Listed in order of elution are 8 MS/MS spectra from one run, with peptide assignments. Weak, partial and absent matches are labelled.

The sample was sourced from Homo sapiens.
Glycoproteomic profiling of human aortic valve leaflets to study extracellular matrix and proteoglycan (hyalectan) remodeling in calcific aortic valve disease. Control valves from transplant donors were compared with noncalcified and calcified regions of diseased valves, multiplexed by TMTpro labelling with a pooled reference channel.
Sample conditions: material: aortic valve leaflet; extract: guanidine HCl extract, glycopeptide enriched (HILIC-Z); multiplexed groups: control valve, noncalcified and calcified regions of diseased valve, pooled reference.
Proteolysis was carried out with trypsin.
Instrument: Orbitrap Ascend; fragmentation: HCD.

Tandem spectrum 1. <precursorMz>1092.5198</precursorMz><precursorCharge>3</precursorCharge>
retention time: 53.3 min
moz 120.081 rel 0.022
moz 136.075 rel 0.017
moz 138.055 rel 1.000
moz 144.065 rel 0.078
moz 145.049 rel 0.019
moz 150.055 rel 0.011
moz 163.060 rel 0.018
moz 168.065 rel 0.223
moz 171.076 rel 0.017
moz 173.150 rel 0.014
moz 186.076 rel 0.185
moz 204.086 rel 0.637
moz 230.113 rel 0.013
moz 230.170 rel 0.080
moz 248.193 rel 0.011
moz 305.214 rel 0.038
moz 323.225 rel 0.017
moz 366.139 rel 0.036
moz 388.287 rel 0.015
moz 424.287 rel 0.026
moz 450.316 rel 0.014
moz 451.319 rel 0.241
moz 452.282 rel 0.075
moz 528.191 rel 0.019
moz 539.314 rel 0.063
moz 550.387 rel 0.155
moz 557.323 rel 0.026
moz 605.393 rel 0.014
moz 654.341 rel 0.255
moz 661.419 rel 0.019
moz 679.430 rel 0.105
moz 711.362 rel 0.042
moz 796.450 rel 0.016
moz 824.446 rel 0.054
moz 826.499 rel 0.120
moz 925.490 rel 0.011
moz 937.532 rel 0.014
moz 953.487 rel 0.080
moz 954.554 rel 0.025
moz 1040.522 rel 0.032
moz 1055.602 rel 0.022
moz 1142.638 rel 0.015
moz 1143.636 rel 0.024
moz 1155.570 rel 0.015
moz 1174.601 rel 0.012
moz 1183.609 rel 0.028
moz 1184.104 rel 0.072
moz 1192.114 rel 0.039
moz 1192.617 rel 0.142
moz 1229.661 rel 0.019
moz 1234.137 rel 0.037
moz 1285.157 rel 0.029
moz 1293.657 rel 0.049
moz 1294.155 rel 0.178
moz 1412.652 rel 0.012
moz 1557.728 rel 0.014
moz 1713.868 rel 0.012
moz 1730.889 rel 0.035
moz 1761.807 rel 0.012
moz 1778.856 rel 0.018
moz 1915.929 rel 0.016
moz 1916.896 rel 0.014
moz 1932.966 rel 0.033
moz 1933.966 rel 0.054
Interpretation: [TMTpro]-FSDGLESN[Glycan:HexNAc2Hex3]SSTQFEVK[TMTpro] - 90%
Theoretical neutral mass: 3274.5372 Da
Mass error: +0.1 ppm
Bonds covered: 15 of 15
Observed mass: 3274.538 Da
Ions assigned: 120.081: imm F | 138.055: HexNAc fragment oxonium | 144.065: HexNAc fragment oxonium | 168.065: HexNAc-2H2O oxonium | 186.076: HexNAc-H2O oxonium | 204.086: HexNAc oxonium | 230.113: internal TQ | 305.214: whole tag | 366.139: HexHexNAc oxonium | 424.287: a1 | 451.319: y1 | 452.282: b1 | 528.191: Hex2HexNAc oxonium | 539.314: b2 | 550.387: y2 | 654.341: b3 | 661.419: y3-H2O | 679.430: y3 | 711.362: b4 | 796.450: a5 | 824.446: b5 | 826.499: y4 | 925.490: a6 | 937.532: y5-NH3 | 953.487: b6 | 954.554: y5 | 1040.522: b7 | 1055.602: y6 | 1142.638: y7 | 1192.114: Y0++ | 1229.661: y8 | 1293.657: Y1++ | 1412.652: b11-NH3 | 1557.728: b12

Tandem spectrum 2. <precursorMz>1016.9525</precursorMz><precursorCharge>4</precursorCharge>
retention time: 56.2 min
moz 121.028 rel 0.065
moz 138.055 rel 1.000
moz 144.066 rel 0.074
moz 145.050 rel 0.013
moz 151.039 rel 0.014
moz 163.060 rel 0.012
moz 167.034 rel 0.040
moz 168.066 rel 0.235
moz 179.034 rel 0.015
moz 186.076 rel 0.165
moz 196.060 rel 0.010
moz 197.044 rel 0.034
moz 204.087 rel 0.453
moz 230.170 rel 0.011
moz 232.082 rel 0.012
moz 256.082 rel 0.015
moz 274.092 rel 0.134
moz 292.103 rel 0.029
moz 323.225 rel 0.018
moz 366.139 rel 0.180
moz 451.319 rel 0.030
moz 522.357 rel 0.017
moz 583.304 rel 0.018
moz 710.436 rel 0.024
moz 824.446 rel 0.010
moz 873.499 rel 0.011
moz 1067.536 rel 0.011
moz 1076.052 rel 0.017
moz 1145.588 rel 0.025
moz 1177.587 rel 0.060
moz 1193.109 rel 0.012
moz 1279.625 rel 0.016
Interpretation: [TMTpro]-YDFN[Glycan:HexNAc4Hex5NeuAc1]SSM[Oxidation]LYSTAK[TMTpro] - 90%
Theoretical neutral mass: 4063.7621 Da
Mass error: +4.6 ppm
Bonds covered: 5 of 12
Organism: Homo sapiens
Observed mass: 4063.781 Da
Ions assigned: 138.055: HexNAc fragment oxonium | 144.066: HexNAc fragment oxonium | 168.066: HexNAc-2H2O oxonium | 186.076: HexNAc-H2O oxonium | 204.087: HexNAc oxonium | 274.092: NeuAc-H2O oxonium | 292.103: NeuAc oxonium | 366.139: HexHexNAc oxonium | 451.319: y1 | 522.357: y2 | 583.304: b2 | 710.436: y4 | 873.499: y5 | 1076.052: Y0++ | 1177.587: Y1++

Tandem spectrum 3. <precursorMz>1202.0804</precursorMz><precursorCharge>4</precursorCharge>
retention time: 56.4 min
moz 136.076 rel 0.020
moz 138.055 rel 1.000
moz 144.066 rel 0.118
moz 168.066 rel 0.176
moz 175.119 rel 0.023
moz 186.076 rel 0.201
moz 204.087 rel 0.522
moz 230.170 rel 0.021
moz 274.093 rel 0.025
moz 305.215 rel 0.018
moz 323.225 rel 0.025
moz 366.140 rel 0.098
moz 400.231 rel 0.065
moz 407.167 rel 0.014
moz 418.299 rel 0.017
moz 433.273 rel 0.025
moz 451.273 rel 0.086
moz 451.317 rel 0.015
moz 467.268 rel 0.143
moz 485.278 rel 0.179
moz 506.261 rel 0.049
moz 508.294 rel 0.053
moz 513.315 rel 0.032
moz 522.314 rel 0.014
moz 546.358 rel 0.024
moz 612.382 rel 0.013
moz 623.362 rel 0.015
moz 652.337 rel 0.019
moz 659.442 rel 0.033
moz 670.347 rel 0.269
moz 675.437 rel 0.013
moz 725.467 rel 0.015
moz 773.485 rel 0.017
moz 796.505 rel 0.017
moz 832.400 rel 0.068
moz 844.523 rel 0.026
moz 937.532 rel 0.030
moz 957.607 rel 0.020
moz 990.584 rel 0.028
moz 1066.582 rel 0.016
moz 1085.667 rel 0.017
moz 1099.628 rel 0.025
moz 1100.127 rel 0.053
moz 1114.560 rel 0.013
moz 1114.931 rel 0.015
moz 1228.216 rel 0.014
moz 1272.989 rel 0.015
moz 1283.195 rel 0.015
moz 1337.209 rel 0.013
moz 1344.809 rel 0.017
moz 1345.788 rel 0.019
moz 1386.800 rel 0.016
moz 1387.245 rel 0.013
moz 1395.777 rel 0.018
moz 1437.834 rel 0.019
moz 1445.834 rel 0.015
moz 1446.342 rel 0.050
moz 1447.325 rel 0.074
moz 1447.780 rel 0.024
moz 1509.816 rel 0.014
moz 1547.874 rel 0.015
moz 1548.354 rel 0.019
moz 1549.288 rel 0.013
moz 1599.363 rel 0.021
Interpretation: not identified
Observed mass: 4804.292 Da

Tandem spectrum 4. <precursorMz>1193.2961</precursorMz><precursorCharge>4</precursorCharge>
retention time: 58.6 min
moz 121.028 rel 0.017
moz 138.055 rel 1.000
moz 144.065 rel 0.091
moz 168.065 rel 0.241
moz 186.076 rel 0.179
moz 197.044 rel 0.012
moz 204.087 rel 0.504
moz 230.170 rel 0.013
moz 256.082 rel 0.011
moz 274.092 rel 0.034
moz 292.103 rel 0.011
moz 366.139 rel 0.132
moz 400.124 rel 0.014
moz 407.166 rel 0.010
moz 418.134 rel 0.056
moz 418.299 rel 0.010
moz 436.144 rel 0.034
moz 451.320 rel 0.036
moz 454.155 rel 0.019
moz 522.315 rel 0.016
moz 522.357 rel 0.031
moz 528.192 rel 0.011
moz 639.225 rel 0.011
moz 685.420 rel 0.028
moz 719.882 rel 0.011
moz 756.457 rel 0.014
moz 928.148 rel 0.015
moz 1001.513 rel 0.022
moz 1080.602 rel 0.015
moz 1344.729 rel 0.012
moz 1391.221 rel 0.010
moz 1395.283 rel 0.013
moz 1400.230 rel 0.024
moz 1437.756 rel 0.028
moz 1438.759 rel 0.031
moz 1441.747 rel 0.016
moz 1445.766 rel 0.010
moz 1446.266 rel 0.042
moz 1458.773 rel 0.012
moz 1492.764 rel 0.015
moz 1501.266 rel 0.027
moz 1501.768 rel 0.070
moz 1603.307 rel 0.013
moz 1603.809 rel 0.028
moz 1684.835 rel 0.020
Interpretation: no peptide assigned
Observed mass: 4769.155 Da

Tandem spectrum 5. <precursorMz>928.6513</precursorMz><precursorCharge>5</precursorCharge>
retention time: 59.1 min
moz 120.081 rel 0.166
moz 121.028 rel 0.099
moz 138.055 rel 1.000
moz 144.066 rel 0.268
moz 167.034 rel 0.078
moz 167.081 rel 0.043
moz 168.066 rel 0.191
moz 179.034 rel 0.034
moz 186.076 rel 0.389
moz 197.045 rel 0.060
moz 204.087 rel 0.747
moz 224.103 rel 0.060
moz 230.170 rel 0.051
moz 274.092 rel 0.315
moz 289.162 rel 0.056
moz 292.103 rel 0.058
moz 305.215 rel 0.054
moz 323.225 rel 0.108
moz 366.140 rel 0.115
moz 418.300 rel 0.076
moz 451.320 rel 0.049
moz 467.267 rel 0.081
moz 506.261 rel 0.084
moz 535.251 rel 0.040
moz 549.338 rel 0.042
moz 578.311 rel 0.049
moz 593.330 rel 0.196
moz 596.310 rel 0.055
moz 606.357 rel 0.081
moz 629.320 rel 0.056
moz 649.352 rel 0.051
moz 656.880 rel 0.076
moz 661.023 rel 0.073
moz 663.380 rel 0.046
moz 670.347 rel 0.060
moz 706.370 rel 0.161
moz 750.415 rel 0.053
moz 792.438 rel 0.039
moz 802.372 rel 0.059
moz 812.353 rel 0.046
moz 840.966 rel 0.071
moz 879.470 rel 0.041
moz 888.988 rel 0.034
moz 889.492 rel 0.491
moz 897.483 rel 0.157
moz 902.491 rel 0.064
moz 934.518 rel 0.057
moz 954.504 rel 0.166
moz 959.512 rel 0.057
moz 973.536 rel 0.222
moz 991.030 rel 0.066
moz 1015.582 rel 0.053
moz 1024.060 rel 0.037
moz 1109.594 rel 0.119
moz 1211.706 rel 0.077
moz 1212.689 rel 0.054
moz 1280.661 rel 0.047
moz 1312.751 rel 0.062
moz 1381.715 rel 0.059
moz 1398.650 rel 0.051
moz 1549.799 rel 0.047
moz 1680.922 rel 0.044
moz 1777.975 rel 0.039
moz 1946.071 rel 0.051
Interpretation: [TMTpro]-IMNSFGPSAATPAPPGVDTPPPSRPEK[TMTpro] plus O-linked sugar of composition HexNAc2Hex2NeuAc2 (+1312.455 Da), site not determined - 90%
Observed mass: 4638.220 Da
Ions assigned: 120.081: imm F | 138.055: HexNAc fragment oxonium | 144.066: HexNAc fragment oxonium | 168.066: HexNAc-2H2O oxonium | 186.076: HexNAc-H2O oxonium | 204.087: HexNAc oxonium | 274.092: NeuAc-H2O oxonium | 292.103: NeuAc oxonium | 305.215: whole tag | 366.140: HexHexNAc oxonium | 418.300: b1 | 451.320: y1 | 549.338: b2 | 593.330: y14+++ | 606.357: y8++ | 656.880: y9++ | 663.380: b3 | 750.415: b4 | 792.438: y12++ | 840.966: y13++ | 879.470: b5-H2O | 889.492: y14++ | 897.483: b5 | 954.504: b6 | 973.536: y16++ | 1024.060: y17++ | 1109.594: Y0+++ | 1211.706: y8 | 1280.661: b10 | 1312.751: y9 | 1381.715: b11 | 1549.799: b13 | 1680.922: y13 | 1777.975: y14 | 1946.071: y16

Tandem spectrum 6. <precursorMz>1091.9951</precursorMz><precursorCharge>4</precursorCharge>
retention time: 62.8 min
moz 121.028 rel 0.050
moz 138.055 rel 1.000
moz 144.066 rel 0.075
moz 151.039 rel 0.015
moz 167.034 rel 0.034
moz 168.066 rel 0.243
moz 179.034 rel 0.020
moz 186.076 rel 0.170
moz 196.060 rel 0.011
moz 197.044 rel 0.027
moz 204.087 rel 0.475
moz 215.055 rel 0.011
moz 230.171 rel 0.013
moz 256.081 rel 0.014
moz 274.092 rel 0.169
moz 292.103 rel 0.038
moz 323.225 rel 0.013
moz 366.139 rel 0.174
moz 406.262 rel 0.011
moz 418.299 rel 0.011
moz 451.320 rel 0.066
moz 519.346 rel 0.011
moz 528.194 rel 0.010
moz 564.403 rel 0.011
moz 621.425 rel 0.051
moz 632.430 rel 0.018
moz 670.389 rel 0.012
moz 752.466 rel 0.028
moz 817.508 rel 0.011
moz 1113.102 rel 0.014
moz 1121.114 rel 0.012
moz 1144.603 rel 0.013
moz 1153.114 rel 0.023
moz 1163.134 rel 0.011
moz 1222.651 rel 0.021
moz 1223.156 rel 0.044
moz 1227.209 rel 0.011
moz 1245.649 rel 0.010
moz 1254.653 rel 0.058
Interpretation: [TMTpro]-TLLNASC[Carbamidomethyl]DNM[Oxidation]LMGIK[TMTpro] carrying about 2060 Da of N-glycan of unsettled composition - 90%
Observed mass: 4363.951 Da
Ions assigned: 138.055: HexNAc fragment oxonium | 144.066: HexNAc fragment oxonium | 168.066: HexNAc-2H2O oxonium | 186.076: HexNAc-H2O oxonium | 204.087: HexNAc oxonium | 274.092: NeuAc-H2O oxonium | 292.103: NeuAc oxonium | 366.139: HexHexNAc oxonium | 406.262: b1 | 451.320: y1 | 519.346: b2 | 528.194: Hex2HexNAc oxonium | 564.403: y2 | 621.425: y3 | 632.430: b3 | 752.466: y4 | 817.508: b5 | 1153.114: Y0++ | 1254.653: Y1++

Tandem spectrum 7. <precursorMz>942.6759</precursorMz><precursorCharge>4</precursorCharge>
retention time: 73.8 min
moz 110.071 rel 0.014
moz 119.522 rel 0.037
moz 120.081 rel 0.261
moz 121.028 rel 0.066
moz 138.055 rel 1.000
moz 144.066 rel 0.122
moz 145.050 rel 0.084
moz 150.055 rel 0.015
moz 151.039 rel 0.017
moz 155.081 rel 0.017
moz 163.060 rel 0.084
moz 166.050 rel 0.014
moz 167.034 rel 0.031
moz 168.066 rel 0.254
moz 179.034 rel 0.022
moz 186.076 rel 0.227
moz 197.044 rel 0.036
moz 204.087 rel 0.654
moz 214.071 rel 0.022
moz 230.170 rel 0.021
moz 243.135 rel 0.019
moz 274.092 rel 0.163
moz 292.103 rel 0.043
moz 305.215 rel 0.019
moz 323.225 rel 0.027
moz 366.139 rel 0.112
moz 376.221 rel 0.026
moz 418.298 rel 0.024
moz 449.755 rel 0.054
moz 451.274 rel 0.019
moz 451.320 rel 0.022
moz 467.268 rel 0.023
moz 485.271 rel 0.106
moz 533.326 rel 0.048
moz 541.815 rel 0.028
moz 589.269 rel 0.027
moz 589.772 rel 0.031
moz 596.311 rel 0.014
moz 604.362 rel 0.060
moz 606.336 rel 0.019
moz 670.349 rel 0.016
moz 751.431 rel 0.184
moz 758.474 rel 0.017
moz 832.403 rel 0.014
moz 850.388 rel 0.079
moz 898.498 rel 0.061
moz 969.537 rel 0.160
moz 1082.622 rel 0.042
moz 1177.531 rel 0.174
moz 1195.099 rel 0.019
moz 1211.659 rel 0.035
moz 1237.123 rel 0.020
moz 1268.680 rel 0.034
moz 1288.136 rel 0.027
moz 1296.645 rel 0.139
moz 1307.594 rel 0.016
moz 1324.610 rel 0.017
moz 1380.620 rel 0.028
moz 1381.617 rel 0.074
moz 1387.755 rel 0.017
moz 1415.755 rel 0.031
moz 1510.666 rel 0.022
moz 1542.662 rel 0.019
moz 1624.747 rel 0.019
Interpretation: [TMTpro]-LDAFFALEGFPTEPNSSSR, glycosylated (about 1378 Da of glycan, composition uncertain) - 90%
Observed mass: 3766.674 Da
Ions assigned: 120.081: imm F | 138.055: HexNAc fragment oxonium | 144.066: HexNAc fragment oxonium | 168.066: HexNAc-2H2O oxonium | 186.076: HexNAc-H2O oxonium | 204.087: HexNAc oxonium | 243.135: internal LE | 305.215: whole tag | 366.139: HexHexNAc oxonium | 418.298: b1 | 533.326: b2 | 589.772: y11++ | 604.362: b3 | 751.431: b4 | 898.498: b5 | 969.537: b6 | 1082.622: b7 | 1195.099: Y0++ | 1211.659: b8 | 1268.680: b9 | 1296.645: Y1++ | 1307.594: y12 | 1387.755: a10 | 1415.755: b10

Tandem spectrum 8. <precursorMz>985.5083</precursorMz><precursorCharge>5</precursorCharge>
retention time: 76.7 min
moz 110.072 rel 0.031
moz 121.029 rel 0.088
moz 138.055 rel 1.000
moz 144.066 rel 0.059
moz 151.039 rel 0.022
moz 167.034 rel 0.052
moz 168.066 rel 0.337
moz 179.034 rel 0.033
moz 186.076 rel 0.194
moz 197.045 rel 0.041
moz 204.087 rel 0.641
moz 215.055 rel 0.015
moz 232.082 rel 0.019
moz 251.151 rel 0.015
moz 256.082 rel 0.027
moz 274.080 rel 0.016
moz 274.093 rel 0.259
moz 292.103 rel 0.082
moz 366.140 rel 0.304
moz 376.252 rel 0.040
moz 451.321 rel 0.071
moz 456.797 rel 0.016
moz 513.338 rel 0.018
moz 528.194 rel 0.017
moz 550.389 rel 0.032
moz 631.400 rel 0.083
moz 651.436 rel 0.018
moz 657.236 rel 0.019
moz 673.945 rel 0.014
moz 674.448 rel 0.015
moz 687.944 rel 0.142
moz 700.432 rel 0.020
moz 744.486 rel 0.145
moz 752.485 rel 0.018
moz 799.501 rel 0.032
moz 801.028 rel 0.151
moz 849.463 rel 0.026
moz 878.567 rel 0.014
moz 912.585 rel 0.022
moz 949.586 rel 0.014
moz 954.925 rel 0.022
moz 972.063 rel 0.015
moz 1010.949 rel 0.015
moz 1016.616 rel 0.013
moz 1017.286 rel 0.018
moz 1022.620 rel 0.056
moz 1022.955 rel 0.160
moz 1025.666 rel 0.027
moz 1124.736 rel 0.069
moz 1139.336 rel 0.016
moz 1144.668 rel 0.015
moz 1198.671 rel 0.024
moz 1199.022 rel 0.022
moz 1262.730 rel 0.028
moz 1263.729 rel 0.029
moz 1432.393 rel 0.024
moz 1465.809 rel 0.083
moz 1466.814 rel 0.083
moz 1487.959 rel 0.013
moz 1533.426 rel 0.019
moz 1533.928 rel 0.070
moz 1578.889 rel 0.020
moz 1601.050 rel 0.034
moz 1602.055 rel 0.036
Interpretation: [TMTpro]-APLGGVILVHLIIPGLNETTVK[TMTpro] with an N-glycan of about 2061 Da, composition not settled - 90%
Observed mass: 4922.505 Da
Ions assigned: 110.072: imm H | 138.055: HexNAc fragment oxonium | 144.066: HexNAc fragment oxonium | 168.066: HexNAc-2H2O oxonium | 186.076: HexNAc-H2O oxonium | 204.087: HexNAc oxonium | 251.151: internal HL | 366.140: HexHexNAc oxonium | 376.252: b1 | 451.321: y1 | 528.194: Hex2HexNAc oxonium | 550.389: y2 | 631.400: b10++ | 651.436: y3 | 687.944: b11++ | 700.432: b5 | 744.486: b12++ | 752.485: y4 | 799.501: b6 | 801.028: b13++ | 912.585: b7 | 954.925: Y0+++ | 1022.620: Y1+++ | 1022.955: Y1+++ 13C | 1025.666: b8 | 1124.736: b9 | 1262.730: y9 | 1263.729: y9 13C | 1487.959: b12 | 1533.426: Y1++ | 1601.050: b13 | 1602.055: b13 13C